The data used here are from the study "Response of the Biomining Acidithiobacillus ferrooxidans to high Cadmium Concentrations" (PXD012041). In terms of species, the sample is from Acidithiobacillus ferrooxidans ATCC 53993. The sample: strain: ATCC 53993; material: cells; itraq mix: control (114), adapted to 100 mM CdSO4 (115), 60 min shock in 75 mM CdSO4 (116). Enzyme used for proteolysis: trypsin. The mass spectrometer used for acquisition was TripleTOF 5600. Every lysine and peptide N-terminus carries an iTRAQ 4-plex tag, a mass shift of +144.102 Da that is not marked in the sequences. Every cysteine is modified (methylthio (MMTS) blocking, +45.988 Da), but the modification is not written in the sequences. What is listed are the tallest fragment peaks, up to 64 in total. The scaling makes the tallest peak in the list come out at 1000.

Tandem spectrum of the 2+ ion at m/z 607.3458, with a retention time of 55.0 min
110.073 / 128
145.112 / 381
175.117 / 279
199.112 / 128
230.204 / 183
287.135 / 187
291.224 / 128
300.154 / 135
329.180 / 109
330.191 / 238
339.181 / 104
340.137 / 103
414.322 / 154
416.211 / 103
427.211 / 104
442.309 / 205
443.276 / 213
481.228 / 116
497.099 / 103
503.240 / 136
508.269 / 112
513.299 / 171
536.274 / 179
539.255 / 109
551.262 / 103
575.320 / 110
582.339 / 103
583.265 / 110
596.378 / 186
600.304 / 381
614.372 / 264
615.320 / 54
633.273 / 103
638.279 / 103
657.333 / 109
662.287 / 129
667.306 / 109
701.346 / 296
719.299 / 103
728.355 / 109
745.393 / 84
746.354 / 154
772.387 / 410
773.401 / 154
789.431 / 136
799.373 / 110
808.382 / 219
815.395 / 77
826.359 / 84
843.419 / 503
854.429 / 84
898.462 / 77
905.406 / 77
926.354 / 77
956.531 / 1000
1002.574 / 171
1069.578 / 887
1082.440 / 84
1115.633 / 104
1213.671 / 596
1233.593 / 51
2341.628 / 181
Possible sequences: {"ILAATPAGAER": "99%"}
Error: -14.6 ppm
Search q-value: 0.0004
Protein: Ribosomal RNA large subunit methyltransferase H (rlmH, B5EPW2)
Position in protein: 60-70
Protein's organism: Acidithiobacillus ferrooxidans
Order taken from the database: I1-L2, P6-E10
Peak labels:
843.419,y9
772.387,y8
600.304,y6
701.346,y7
175.117,y1
442.309,b3
287.135,y2-NH3
596.378,b5-H2O
414.322,a3